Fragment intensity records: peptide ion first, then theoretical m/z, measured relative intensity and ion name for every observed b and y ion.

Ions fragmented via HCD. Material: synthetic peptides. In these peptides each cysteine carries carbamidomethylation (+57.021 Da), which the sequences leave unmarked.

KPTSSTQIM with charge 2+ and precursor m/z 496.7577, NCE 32
150.058 529 y1
226.155 55 b2
263.142 193 y2
301.661 7 b6(2+)
327.203 28 b3
365.690 18 b7(2+)
414.235 38 b4
501.267 78 b5
602.314 190 b6
730.373 999 b7
843.457 215 b8

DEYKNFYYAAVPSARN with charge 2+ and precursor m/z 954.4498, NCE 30
133.061 4 y1
245.077 247 b2
289.162 24 y2
360.199 23 y3
408.140 107 b3
447.231 42 y4
536.235 68 b4
544.284 999 y5
643.352 191 y6
650.278 174 b5
714.389 241 y7
731.338 6 b12(2+)
750.883 98 y13(2+)
785.426 358 y8
797.346 116 b6
832.415 54 y14(2+)
888.423 25 b15(2+)
896.936 13 y15(2+)
948.490 433 y9
960.410 49 b7
1111.553 359 y10
1123.473 31 b8
1194.510 17 b9
1258.621 271 y11
1265.547 26 b10
1364.616 56 b11
1372.664 359 y12
1500.759 26 y13

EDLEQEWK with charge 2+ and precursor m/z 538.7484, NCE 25
147.113 398 y1
245.077 322 b2
295.650 2 y4(2+)
333.192 611 y2
358.161 86 b3
360.172 47 y5(2+)
416.714 294 y6(2+)
462.235 468 y3
474.227 25 y7(2+)
487.203 40 b4
590.293 999 y4
615.262 19 b5
719.336 862 y5
744.305 30 b6
832.420 369 y6
930.384 17 b7
947.447 80 y7

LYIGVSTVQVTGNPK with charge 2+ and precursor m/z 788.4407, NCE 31
147.113 68 y1
244.166 197 y2
277.155 936 b2
358.208 58 y3
390.239 90 b3
415.230 144 y4
447.260 155 b4
515.780 24 y10(2+)
516.278 287 y5
546.329 62 b5
615.346 164 y6
650.367 89 y13(2+)
743.405 355 y7
842.473 285 y8
943.521 306 y9
1030.553 999 y10
1129.621 152 y11
1186.643 738 y12
1299.727 280 y13

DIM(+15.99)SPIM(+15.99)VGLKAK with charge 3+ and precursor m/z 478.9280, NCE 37
147.113 360 y1
218.150 539 y2
229.118 520 b2
346.245 378 y3
376.154 308 b3
381.731 94 y7(2+)
438.273 90 y8(2+)
459.329 176 y4
463.186 99 b4
486.799 569 y9(2+)
516.350 999 y5
560.238 43 b5
609.317 84 b11(2+)
615.419 715 y6
673.323 90 b6
762.454 690 y7
875.538 208 y8
972.591 253 y9
1059.623 46 y10

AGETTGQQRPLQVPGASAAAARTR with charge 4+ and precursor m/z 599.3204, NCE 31
129.066 138 b2
175.119 62 y1
252.156 12 y4(2+)
258.108 122 b3
343.525 205 y11(3+)
358.712 15 y7(2+)
359.156 62 b4
402.228 16 y8(2+)
437.746 22 y9(2+)
460.204 15 b5
465.225 17 b9(2+)
466.257 55 y10(2+)
514.783 859 y11(2+)
541.313 84 y16(3+)
564.318 128 y12(2+)
570.294 26 b11(2+)
574.342 15 y5
583.999 186 y17(3+)
626.685 156 y18(3+)
628.347 75 y13(2+)
634.323 49 b12(2+)
645.693 999 y19(3+)
679.375 919 y20(3+)
684.889 16 y14(2+)
713.058 789 y21(3+)
733.415 121 y15(2+)
756.072 164 y22(3+)
775.079 192 y23(3+)
1028.560 31 y11
1366.707 12 b13

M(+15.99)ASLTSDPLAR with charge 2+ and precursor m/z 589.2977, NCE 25
175.119 49 y1
219.080 977 b2
246.156 36 y2
306.112 289 b3
359.240 11 y3
380.203 18 y7(2+)
419.196 91 b4
436.745 11 y8(2+)
456.293 640 y4
480.261 10 y9(2+)
515.780 4 y10(2+)
520.244 105 b5
571.320 116 y5
607.276 12 b6
658.352 498 y6
722.303 85 b7
759.400 999 y7
872.484 532 y8
932.439 9 b9
959.516 811 y9
1003.477 10 b10
1030.553 107 y10

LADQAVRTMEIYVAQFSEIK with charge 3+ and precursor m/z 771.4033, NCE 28
147.113 111 y1
185.128 169 b2
260.197 102 y2
300.155 77 b3
376.203 28 y6(2+)
389.239 68 y3
411.721 28 y7(2+)
428.238 60 b8(2+)
461.256 40 y8(2+)
476.271 155 y4
493.758 31 b9(2+)
499.251 51 b5
542.787 63 y9(2+)
558.279 641 b10(2+)
598.320 41 b6
599.329 35 y10(2+)
614.821 340 b11(2+)
623.340 267 y5
696.353 158 b12(2+)
745.887 66 b13(2+)
751.398 297 y6
754.421 60 b7
781.406 32 b14(2+)
822.436 999 y7
845.435 9 b15(2+)
855.468 56 b8
857.945 85 y14(2+)
907.479 100 y15(2+)
918.969 25 b16(2+)
921.504 579 y8
942.998 121 y16(2+)
986.509 81 b9
1007.027 80 y17(2+)
1064.541 310 y18(2+)
1084.567 406 y9
1100.059 100 y19(2+)
1115.551 465 b10
1197.651 87 y10
1228.635 360 b11
1326.694 43 y11
1391.699 104 b12
1490.767 8 b13
1561.804 18 b14